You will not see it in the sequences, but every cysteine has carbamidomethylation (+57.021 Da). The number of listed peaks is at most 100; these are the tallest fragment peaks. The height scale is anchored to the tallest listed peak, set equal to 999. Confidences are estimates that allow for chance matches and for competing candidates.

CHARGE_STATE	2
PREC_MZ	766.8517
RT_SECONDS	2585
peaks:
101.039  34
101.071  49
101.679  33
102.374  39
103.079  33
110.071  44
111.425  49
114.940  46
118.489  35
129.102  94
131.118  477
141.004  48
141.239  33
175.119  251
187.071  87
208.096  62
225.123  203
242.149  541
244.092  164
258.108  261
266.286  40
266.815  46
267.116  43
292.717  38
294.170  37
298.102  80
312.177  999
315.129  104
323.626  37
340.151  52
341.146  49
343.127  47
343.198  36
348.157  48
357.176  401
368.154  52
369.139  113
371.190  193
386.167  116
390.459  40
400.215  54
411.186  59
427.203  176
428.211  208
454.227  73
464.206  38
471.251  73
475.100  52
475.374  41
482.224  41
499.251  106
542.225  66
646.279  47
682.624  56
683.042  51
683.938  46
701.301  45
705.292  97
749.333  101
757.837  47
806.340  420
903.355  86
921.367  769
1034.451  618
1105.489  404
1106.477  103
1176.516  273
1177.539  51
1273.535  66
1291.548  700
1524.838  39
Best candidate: LQDAAIDTYDDHR (prob. 99%)
Formula: C64H97N19O25; Monoisotopic mass: 1531.6903 Da; Protein's organism: Marchantia polymorpha; Precursor neutral mass: 1531.689 Da
Matched peaks: {"175.119": "y1", "312.177": "y2", "427.203": "y3", "542.225": "y4", "705.292": "y5", "806.340": "y6", "921.367": "y7", "1034.451": "y8", "1105.489": "y9", "1176.516": "y10", "1291.548": "y11", "646.279": "y11++", "242.149": "b2", "357.176": "b3", "428.211": "b4", "499.251": "b5", "903.355": "y7-H2O", "1273.535": "y11-H2O", "701.301": "y12-H2O++", "225.123": "b2-NH3", "340.151": "b3-NH3", "411.186": "b4-NH3", "482.224": "b5-NH3", "400.215": "a4", "471.251": "a5", "757.837": "precursor-H2O++", "187.071": "int. DA", "244.092": "int. QD", "258.108": "int. DAA", "315.129": "int. QDA", "371.190": "int. DAAI", "386.167": "int. QDAA", "101.071": "immonium Q", "110.071": "immonium H"}

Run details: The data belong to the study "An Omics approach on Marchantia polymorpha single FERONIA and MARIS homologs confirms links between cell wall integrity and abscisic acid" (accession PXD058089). The sample under study is from Marchantia polymorpha. Recorded for this sample: run type: fraction series; material: thallus with rhizoids; pooled conditions: Tak-1, Tak-2, Mpfer-1, Mpmri-1; extract: strong cation exchange fractionation; fraction: SCX fraction 7. The digesting enzyme was trypsin. Note that the data were acquired on Q Exactive Plus with HCD fragmentation.